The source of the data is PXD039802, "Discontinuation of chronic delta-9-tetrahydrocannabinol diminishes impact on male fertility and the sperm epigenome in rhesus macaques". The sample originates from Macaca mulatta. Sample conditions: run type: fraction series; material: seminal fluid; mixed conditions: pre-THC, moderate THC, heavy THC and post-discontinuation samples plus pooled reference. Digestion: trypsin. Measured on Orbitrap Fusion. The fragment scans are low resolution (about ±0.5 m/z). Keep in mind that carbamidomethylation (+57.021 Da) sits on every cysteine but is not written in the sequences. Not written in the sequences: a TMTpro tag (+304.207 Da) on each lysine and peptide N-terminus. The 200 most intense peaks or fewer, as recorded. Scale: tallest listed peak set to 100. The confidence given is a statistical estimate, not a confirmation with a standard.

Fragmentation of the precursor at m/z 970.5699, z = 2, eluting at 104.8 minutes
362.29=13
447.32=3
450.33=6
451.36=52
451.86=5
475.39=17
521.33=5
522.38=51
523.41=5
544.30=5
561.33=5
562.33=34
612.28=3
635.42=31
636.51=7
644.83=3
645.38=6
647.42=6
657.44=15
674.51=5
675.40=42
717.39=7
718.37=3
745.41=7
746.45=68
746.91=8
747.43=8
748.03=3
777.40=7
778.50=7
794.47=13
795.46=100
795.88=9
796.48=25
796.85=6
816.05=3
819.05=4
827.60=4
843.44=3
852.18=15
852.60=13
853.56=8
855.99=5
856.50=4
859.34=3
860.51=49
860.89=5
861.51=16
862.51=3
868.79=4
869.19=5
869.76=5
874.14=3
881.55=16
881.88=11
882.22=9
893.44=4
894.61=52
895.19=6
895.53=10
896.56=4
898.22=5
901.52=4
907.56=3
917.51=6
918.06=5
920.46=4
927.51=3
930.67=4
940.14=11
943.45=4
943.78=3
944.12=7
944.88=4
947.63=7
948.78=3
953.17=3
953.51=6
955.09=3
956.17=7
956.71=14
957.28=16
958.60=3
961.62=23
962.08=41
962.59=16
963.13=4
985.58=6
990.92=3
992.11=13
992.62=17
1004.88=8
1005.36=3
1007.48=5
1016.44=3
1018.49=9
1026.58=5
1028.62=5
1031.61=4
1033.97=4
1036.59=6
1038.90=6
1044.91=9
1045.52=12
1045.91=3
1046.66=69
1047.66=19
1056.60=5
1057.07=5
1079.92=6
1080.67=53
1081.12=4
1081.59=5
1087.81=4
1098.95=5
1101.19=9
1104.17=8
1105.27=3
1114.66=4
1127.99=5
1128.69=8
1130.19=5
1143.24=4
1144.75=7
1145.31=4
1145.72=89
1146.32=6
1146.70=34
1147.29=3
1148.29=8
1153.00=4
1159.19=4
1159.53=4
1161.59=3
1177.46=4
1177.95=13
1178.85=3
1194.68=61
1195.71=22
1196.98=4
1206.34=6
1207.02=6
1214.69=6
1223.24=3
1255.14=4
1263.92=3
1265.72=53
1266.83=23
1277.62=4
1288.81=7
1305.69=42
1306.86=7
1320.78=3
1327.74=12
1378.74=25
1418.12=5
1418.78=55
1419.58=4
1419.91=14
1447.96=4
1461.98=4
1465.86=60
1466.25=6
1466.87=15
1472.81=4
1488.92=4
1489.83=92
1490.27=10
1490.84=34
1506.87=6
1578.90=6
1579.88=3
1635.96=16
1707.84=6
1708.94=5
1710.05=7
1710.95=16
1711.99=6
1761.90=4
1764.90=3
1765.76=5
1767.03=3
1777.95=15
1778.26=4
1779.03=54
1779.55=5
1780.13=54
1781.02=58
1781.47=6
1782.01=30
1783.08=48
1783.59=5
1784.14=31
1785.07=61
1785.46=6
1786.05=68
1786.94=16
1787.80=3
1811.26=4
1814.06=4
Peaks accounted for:
451.36	y1 +K
522.38	y2 +A
635.42	y3 +L
795.46	y4 +C
894.61	y5 +V
1080.67	y6 +W
1194.68	y7 +N
1265.72	y8 +A
1378.74	y9 +L
1465.86	y10 +S
1578.90	y11 +I
362.29	b1 +G
475.39	b2 +I
562.33	b3 +S
675.40	b4 +L
746.45	b5 +A
860.51	b6 +N
1046.66	b7 +W
1145.72	b8 +V
1305.69	b9 +C
1418.78	b10 +L
1489.83	b11 +A
544.30	b3-H2O
657.44	b4-H2O
1028.62	b7-H2O
1128.69	b8-NH3
1472.81	b11-NH3
447.32	a2
647.42	a4
961.62	precursor-H2O²⁺
523.41	y2 isotope
636.51	y3 isotope
1047.66	b7 isotope
1195.71	y7 isotope
1266.83	y8 isotope
1306.86	b9 isotope
1579.88	y11 isotope
Leading candidate: GISLANWVCLAK, secure
PTMs: only the fixed ones | Matched intensity: 46% | Neutral mass: 1939.125 Da